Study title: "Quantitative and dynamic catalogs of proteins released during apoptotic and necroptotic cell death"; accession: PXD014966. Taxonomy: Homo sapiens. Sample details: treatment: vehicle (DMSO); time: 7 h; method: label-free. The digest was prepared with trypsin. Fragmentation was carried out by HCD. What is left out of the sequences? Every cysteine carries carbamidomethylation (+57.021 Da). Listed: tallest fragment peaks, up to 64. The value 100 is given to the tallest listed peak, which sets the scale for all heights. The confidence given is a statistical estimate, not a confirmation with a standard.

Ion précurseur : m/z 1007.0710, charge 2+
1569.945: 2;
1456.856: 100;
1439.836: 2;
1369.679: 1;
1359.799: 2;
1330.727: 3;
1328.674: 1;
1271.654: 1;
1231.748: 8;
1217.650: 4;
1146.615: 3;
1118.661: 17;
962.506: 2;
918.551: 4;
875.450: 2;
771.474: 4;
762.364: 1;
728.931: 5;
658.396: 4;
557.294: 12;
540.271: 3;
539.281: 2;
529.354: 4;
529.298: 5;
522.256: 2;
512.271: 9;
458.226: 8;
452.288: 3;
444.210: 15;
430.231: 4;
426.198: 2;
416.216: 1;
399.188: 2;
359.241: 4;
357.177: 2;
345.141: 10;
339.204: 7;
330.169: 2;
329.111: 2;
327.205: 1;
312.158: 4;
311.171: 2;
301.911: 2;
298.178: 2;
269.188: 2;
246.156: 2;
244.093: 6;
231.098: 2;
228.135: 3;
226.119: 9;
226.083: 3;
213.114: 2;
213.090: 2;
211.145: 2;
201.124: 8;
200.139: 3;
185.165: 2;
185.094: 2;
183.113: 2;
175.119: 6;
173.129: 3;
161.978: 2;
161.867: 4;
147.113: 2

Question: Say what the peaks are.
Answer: 1456.856: y13 | 1118.661: y10 | 444.210: b4 | 557.294: b5 | 345.141: int(TEN) | 226.119: int(PQ) | 201.124: b2 | 1231.748: y11 | 458.226: int(TENI) | 339.204: int(IPQ) | 175.119: y1 | 244.093: int(EN) | 529.298: a5 | 728.931: y13^2 | 918.551: y8 | 658.396: y6 | 312.158: b3-H2O | 771.474: y7 | 359.241: y3 | 200.139: int(NI-CO) | 452.288: int(IPQI) | 540.271: b5-NH3 | 226.083: int(EN-H2O) | 173.129: a2 | 228.135: int(NI) | 183.113: b2-H2O | 1359.799: y12 | 1569.945: y14 | 357.177: int(ENI) | 330.169: b3 | 246.156: y2 | 539.281: b5-H2O | 211.145: int(IP) | 426.198: b4-H2O | 1439.836: y13-NH3 | 231.098: int(TE) | 416.216: a4

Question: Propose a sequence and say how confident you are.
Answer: VTENIPQIISFIEGIIAR
Confidence in the match: 0.99

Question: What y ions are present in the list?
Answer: y1, y2, y3, y6, y7, y8, y10, y11, y12, y13 and y14.

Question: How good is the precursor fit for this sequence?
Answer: The calculated m/z equals 1007.0726; accordingly, the error equals -1.6 ppm.

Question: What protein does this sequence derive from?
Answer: Probable cysteine--tRNA ligase, mitochondrial (CARS2, Q9HA77), residues 165 to 182.